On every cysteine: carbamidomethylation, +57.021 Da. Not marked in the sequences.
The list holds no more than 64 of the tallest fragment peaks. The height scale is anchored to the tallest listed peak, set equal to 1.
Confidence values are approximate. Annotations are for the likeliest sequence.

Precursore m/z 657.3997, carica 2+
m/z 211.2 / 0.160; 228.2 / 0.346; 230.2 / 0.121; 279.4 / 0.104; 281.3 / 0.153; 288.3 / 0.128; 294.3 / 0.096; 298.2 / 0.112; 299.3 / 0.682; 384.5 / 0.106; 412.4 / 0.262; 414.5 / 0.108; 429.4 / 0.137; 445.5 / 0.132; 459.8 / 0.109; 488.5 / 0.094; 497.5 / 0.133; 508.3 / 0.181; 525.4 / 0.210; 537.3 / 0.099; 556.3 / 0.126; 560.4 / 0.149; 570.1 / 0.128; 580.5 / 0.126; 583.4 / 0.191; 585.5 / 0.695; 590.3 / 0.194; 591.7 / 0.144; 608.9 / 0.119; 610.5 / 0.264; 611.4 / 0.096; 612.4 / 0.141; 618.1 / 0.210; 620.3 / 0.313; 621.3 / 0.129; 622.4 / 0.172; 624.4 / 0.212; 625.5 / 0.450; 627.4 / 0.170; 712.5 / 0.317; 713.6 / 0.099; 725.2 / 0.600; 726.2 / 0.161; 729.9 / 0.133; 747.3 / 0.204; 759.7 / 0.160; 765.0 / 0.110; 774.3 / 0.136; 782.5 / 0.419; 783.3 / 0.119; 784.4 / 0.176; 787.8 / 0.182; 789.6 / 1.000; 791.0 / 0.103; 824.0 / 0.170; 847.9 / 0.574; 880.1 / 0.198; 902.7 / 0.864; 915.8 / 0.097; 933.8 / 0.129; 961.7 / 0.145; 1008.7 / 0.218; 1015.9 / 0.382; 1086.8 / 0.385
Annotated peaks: 789.6 y7; 902.7 y8; 585.5 y5; 299.3 b3; 1086.8 y10; 1015.9 y9; 228.2 b2; 712.5 b7-NH3; 412.4 b4; 1008.7 b10-H2O; 525.4 b5; 211.2 b2-NH3; 281.3 b3-H2O; 497.5 a5; 288.3 y2; 713.6 b7-NH3 isotope; 488.5 y4
ID: NLAIIFGPSIIR (almost certain, 99%)
Mods: none
Cleavages seen: 7 of 11
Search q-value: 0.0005
Measured neutral mass: 1312.785 Da

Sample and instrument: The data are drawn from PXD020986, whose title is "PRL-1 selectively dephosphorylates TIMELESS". Sample from Drosophila melanogaster. Sample details: strain: S2; material: cells, immunoprecipitated gel band. Proteins were proteolysed with trypsin. Spectra were acquired by CID fragmentation; the instrument was LTQ Orbitrap Elite. The fragment scans are low resolution (about ±0.5 m/z).